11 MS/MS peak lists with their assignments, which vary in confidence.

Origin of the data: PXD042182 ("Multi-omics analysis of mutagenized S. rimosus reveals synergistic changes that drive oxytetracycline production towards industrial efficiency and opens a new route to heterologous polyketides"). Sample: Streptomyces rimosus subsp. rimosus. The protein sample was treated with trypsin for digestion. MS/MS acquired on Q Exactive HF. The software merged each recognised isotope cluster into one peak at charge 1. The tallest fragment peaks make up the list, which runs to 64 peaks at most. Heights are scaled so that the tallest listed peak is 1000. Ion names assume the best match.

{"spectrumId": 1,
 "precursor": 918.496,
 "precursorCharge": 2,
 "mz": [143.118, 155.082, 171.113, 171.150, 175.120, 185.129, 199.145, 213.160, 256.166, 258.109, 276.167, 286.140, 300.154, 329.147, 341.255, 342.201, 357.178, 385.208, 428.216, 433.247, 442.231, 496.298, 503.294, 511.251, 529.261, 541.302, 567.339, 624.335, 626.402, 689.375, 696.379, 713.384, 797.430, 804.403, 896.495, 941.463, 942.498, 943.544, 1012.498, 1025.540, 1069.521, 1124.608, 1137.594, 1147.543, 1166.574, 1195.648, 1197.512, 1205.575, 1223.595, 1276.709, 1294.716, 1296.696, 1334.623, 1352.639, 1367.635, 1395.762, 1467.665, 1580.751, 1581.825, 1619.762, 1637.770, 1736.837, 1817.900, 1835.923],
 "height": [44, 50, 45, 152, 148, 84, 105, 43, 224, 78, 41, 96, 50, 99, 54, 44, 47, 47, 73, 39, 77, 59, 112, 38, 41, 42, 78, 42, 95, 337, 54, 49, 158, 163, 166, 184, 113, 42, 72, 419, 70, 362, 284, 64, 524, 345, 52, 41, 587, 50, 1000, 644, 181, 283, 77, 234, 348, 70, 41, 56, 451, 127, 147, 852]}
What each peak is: none
Best candidate: no confident match

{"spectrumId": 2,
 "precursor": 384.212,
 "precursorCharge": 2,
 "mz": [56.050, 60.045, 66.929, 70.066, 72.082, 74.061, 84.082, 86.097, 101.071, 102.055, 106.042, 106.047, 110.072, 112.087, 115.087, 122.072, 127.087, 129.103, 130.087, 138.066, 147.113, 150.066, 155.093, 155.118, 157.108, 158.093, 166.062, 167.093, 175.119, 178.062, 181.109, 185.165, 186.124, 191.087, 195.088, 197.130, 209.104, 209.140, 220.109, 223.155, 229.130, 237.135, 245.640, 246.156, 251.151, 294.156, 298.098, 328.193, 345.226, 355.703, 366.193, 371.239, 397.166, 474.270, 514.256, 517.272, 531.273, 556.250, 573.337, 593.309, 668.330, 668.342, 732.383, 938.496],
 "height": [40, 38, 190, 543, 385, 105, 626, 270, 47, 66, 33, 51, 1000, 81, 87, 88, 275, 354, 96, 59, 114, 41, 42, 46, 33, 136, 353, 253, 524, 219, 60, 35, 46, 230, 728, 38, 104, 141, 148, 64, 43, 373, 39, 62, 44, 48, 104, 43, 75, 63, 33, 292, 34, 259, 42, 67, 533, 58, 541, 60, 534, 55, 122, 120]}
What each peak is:
175.119  y1 +R
246.156  y2 +A
345.226  y3 +V
474.270  y4 +E
573.337  y5 +V
355.703  y6²⁺ +H
195.088  b2 +GH
294.156  b3 +V
593.309  b6 +EVA
157.108  y1-H2O
158.093  y1-NH3
229.130  y2-NH3
167.093  a2
72.082  imm. V
102.055  imm. E
110.072  imm. H
112.087  imm. R-NH3
Best candidate: GHVEVAR
Confidence: 0.95
Alternatives: none
Intensity explained: 38%; Bond coverage: 6 of 6; Stretches of unproven order: none

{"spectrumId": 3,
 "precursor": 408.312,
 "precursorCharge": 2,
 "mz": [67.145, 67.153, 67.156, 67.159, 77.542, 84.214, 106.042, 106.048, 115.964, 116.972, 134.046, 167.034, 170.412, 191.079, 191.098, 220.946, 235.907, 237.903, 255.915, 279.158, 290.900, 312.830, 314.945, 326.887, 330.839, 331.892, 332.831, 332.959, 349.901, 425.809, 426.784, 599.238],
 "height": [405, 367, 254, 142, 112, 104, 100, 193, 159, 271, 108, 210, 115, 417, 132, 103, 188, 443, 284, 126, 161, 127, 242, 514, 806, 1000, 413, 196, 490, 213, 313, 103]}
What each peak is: none
Best candidate: none found

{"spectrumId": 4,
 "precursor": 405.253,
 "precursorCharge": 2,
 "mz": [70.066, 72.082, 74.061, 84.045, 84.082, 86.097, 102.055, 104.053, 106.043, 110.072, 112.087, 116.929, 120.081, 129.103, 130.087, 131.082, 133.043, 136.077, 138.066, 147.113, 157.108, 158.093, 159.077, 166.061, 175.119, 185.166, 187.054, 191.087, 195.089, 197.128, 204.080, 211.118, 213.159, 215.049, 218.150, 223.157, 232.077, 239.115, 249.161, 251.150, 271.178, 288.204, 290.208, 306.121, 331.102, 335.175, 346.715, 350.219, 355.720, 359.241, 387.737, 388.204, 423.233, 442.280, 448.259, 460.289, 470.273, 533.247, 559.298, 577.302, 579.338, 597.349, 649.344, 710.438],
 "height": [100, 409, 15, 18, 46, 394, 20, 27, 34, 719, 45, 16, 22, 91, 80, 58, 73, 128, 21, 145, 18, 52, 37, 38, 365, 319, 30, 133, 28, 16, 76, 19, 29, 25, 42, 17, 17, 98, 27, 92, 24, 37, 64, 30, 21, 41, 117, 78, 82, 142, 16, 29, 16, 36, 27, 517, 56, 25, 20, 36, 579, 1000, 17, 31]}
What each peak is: none
Best candidate: unknown

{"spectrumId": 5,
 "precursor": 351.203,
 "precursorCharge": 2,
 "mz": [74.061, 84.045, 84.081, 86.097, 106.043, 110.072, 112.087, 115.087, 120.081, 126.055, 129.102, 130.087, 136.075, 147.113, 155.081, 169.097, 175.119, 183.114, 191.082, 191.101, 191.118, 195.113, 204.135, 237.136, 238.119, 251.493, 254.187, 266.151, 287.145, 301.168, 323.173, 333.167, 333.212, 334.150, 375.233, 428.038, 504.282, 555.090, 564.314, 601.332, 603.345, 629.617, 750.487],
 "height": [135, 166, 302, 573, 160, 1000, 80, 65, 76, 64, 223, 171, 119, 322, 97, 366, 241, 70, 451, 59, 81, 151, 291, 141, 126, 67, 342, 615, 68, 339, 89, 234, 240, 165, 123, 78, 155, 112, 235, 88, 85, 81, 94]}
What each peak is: none
Best candidate: unidentified

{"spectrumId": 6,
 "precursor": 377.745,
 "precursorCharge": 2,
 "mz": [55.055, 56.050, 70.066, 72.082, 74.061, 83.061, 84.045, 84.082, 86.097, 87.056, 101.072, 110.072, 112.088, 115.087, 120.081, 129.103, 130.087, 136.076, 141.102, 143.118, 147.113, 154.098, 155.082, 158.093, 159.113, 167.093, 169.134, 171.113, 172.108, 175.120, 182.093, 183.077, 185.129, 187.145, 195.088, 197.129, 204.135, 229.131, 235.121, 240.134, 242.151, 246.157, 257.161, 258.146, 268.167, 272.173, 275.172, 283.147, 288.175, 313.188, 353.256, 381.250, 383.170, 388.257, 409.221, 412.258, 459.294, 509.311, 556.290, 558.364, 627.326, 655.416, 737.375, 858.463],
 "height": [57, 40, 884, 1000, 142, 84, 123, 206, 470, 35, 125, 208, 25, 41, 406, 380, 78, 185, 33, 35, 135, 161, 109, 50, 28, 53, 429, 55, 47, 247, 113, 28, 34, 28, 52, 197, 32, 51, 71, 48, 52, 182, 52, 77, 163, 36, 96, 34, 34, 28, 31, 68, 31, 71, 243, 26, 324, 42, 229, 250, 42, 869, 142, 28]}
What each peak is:
147.113  y1 +K
275.172  y2 +Q
388.257  y3 +L
459.294  y4 +A
558.364  y5 +V
655.416  y6 +P
197.129  b2 +VP
129.103  y1-H2O
130.087  y1-NH3
257.161  y2-H2O
258.146  y2-NH3
169.134  a2
143.118  internal VA-CO
171.113  internal VA
185.129  internal AL
242.151  internal LQ
268.167  internal PVA
313.188  internal ALQ
381.250  internal PVAL
412.258  internal VALQ
509.311  internal PVALQ
70.066  imm. P
72.082  imm. V
84.045  imm. Q-NH3
84.082  imm. K-NH3
86.097  imm. L/I
101.072  imm. Q
Best candidate: VPVALQK
Confidence: 0.95
Alternatives: none
Intensity explained: 65%; Bond coverage: 6 of 6; Stretches of unproven order: none

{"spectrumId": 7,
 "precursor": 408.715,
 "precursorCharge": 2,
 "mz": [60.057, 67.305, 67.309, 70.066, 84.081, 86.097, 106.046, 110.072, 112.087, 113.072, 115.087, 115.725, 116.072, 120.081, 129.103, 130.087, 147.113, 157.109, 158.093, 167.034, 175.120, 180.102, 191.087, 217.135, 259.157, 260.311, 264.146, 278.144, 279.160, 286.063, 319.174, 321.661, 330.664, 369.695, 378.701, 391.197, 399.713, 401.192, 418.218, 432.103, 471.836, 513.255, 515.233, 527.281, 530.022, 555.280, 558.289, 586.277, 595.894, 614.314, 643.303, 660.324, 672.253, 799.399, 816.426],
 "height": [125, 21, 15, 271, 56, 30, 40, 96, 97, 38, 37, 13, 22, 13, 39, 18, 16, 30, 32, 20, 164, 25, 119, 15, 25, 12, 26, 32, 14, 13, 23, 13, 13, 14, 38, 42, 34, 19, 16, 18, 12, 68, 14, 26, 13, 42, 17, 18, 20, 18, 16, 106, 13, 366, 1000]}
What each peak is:
175.120  y1 +R
513.255  y5
660.324  y6 +F
330.664  y6²⁺
418.218  b4
555.280  b5 +H
278.144  b5²⁺
321.661  b6²⁺ +S
157.109  y1-H2O
158.093  y1-NH3
643.303  y6-NH3
401.192  b4-NH3
399.713  p-H2O²⁺
816.426  p
110.072  imm. H
112.087  imm. R-NH3
120.081  imm. F
Best candidate: RFGGHSR
Confidence: 0.80
Alternatives: none

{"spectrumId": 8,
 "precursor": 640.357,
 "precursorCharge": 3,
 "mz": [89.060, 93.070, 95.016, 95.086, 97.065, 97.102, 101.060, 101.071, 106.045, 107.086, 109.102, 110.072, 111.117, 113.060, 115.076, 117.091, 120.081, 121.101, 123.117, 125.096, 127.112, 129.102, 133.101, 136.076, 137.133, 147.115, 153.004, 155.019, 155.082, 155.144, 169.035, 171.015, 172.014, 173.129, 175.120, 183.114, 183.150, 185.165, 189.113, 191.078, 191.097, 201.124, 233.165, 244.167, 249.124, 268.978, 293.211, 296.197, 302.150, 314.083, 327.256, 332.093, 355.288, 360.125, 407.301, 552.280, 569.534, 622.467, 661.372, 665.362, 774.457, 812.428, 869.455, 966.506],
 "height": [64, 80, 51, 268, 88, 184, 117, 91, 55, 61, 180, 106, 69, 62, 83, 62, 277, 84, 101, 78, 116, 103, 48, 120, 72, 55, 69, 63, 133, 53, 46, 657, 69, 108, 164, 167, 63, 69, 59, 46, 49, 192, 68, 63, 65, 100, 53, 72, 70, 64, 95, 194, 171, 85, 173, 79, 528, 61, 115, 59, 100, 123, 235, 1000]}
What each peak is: none
Best candidate: no reliable match

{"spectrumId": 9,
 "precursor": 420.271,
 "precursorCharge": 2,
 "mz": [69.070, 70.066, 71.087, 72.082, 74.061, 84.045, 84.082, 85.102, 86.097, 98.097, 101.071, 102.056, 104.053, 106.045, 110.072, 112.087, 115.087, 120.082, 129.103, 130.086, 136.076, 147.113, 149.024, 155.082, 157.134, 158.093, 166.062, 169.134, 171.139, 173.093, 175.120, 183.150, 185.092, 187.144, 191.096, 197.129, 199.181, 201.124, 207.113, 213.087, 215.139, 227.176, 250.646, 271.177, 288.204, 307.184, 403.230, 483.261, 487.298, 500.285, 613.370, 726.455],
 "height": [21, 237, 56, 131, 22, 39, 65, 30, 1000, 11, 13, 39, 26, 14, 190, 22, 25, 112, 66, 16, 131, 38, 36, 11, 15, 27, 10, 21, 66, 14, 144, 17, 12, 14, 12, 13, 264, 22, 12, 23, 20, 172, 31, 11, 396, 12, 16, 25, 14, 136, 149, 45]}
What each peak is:
175.120  y1 +R
288.204  y2 +L
403.230  y3 +D
500.285  y4 +P
250.646  y4²⁺
613.370  y5 +L
726.455  y6 +L
227.176  b2 +IL
158.093  y1-NH3
271.177  y2-NH3
483.261  y4-NH3
199.181  a2
185.092  internal PD-CO
213.087  internal PD
70.066  imm. P
86.097  imm. L/I
112.087  imm. R-NH3
Best candidate: ILLPDLR
Confidence: 0.95
Alternatives: none
Intensity explained: 67%; Bond coverage: 6 of 6; Stretches of unproven order: none

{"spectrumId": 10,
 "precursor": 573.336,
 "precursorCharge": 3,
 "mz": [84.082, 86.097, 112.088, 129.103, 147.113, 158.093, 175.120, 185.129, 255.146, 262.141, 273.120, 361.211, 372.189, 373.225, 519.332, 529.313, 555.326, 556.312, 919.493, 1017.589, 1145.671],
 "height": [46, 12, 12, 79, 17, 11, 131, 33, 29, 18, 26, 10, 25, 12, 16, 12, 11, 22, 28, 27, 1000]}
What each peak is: none
Best candidate: no confident match

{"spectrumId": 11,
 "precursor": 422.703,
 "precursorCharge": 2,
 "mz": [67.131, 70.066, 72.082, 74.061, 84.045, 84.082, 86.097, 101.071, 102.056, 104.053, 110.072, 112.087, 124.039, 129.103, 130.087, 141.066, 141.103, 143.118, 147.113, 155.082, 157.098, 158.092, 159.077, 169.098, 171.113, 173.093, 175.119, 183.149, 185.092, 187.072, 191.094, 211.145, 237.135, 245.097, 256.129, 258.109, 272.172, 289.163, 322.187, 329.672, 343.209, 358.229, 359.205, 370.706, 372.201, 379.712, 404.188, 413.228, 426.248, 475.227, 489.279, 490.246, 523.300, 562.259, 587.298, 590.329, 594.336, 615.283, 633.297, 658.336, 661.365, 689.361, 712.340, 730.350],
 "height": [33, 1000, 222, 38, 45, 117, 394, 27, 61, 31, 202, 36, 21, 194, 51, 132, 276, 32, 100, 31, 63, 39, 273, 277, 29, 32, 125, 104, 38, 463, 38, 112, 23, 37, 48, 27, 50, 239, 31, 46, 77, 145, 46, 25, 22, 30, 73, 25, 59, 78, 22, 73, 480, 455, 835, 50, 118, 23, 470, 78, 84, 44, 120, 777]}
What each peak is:
175.119  y1 +R
272.172  y2 +P
343.209  y3 +A
490.246  y4 +M[+15.9949]
587.298  y5 +P
658.336  y6 +A
329.672  y6²⁺
187.072  b2 +GE
258.109  b3 +A
158.092  y1-NH3
426.248  y4-CH4SO
523.300  y5-CH4SO
594.336  y6-CH4SO
159.077  a2
70.066  imm. P
84.045  imm. E-H2O
102.056  imm. E
104.053  imm. M
112.087  imm. R-NH3
Best candidate: GEAPM[+15.9949]APR
Confidence: 0.90
Alternatives: none
Intensity explained: 42%; Bond coverage: 6 of 7; Stretches of unproven order: G1-E2